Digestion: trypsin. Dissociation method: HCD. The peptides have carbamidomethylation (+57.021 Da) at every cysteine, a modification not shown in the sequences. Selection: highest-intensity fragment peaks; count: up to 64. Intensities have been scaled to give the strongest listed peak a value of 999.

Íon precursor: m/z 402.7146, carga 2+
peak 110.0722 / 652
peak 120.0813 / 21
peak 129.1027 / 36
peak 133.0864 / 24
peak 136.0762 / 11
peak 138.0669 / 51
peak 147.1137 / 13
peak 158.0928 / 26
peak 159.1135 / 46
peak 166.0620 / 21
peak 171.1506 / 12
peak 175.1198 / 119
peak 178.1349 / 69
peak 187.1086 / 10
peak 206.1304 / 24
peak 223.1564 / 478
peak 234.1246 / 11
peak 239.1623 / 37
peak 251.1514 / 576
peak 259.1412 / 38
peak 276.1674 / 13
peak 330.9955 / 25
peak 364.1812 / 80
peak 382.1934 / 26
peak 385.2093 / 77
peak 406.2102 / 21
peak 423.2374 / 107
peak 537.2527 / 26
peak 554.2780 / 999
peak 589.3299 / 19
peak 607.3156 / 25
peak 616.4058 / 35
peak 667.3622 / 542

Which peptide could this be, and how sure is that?
HLMFTR
Confidence: 99%

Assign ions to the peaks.
110.0722 imm(H), 120.0813 imm(F), 158.0928 y_1-NH3, 175.1198 y_1, 223.1564 a_2, 251.1514 b_2, 259.1412 y_2-NH3, 276.1674 y_2, 364.1812 b_3-H2O, 382.1934 b_3, 406.2102 y_3-NH3, 423.2374 y_3, 537.2527 y_4-NH3, 554.2780 y_4, 667.3622 y_5

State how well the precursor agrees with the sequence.
Compared with the calculated m/z (402.7129), the error amounts to +4.2 ppm.

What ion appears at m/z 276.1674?
The identity of the m/z 276.1674 peak is y_2: the last 2 residues (TR), charge 1+.

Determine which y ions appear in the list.
y1, y2, y3, y4 and y5.

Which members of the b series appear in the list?
b2 and b3.